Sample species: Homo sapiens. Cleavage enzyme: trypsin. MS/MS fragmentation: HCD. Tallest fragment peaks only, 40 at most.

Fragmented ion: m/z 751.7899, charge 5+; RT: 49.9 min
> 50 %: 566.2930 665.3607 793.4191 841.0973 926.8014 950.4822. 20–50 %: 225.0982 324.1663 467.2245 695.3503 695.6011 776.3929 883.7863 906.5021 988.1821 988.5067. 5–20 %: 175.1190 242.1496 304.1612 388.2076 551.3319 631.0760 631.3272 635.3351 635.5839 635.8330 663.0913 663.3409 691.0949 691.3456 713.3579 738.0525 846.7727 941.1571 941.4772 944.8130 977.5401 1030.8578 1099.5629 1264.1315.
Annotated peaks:
- 175.1190: y1
- 304.1612: y2
- 467.2245: y3
- 566.2930: y4
- 665.3607: y5
- 793.4191: y6
- 906.5021: y7
- 977.5401: y8
- 225.0982: b2
- 324.1663: b3
- 551.3319: b5
- 738.0525: b19(3+)
- 841.0973: b22(3+)
- 883.7863: b23(3+)
- 926.8014: b24(3+)
- 950.4822: b25(3+)
- 1030.8578: b27(3+)
- 776.3929: y6-NH3
- 388.2076: y6-H2O(2+)
- 242.1496: int(LQ)
Top candidate: SHVKVLQEMLSMYRRPGQAPPDQEALQVVYER (90%)
PTMs: none | Molecular formula: C164H264N48O49S2 | Share of listed intensity explained: 74% | Cleavages seen: 14 of 31 | Protein: ADP-ribosylation factor-binding protein GGA2 (GGA2, Q9UJY4) | Taxon: Homo sapiens | Neutral mass: 3753.913 Da | Residues the ladder does not order: S1-H2, K4-V5, L6-A19, P20-D22